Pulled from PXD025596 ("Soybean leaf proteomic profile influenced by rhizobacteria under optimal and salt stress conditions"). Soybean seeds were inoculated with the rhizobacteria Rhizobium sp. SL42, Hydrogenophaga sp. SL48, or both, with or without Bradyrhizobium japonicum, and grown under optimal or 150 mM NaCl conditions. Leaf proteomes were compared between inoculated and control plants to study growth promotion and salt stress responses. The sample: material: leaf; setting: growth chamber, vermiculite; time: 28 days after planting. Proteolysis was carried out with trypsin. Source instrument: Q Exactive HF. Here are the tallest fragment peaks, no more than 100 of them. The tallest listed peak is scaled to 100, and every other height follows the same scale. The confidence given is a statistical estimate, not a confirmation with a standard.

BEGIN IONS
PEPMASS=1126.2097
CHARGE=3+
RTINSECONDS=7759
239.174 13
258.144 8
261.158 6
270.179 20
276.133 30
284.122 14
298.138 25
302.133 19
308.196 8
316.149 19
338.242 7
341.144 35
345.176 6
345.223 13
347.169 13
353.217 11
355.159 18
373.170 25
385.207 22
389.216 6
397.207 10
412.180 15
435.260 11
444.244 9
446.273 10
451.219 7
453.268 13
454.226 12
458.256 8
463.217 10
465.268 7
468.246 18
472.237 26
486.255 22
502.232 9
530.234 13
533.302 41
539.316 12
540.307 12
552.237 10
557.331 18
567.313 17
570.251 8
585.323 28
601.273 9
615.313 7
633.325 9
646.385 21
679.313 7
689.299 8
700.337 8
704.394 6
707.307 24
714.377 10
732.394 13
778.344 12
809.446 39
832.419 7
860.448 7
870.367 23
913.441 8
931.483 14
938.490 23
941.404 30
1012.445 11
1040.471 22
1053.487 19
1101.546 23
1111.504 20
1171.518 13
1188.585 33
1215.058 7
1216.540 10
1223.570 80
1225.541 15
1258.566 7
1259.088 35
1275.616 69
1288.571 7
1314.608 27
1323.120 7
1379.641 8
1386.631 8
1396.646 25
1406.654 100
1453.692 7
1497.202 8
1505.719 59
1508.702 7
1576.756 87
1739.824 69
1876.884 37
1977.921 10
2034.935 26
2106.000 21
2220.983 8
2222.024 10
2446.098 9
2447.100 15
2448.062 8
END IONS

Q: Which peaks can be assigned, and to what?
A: 1406.654 y12 | 1576.756 y14 | 1223.570 y22++ | 1275.616 y11 | 1739.824 y15 | 1505.719 y13 | 533.302 y5 | 809.446 y7 | 1876.884 y16 | 1259.088 y23++ | 341.144 internal PQD | 1188.585 y10 | 276.133 internal FQ | 585.323 b6 | 1314.608 y24-NH3++ | 472.237 b5 | 2034.935 y18 | 1396.646 y25++ | 298.138 internal DSL-H2O | 938.490 y8 | 1101.546 y9 | 385.207 b4 | 646.385 y6 | 2106.000 y19 | 270.179 b3 | 316.149 internal DSL | 1053.487 y19++ | 302.133 internal VDS | 567.313 b6-H2O | 412.180 internal APQD | 2447.100 y22 iso1 | 931.483 b9 | 284.122 internal VDS-H2O | 345.223 y3 | 347.169 internal FQA | 732.394 b7 | 454.226 b5-H2O | 1977.921 y17 | 446.273 y4 | 463.217 internal DSLF | 714.377 b7-H2O | 444.244 a5 | 2446.098 y22 | 2220.983 y20 | 570.251 internal PQDAGT | 1323.120 y24++ | 1215.058 y22-NH3++ | 860.448 b8 | 261.158 internal LF | 704.394 a7 | 389.216 internal LFQ

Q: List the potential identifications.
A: GLVDSLFQAPQDAGTHYAVMSSYEYLSTGLR
Confidence: 99%

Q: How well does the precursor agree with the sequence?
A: The calculated m/z equals 1126.2100; accordingly, the error equals -0.3 ppm.

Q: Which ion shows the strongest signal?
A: m/z 1406.654, ion y12, the last 12 residues (MSSYEYLSTGLR), charge 1+.

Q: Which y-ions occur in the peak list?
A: y3, y4, y5, y6, y7, y8, y9, y10, y11, y12, y13, y14, y15, y16, y17, y18, y19, y20, y22, y23, y24 and y25.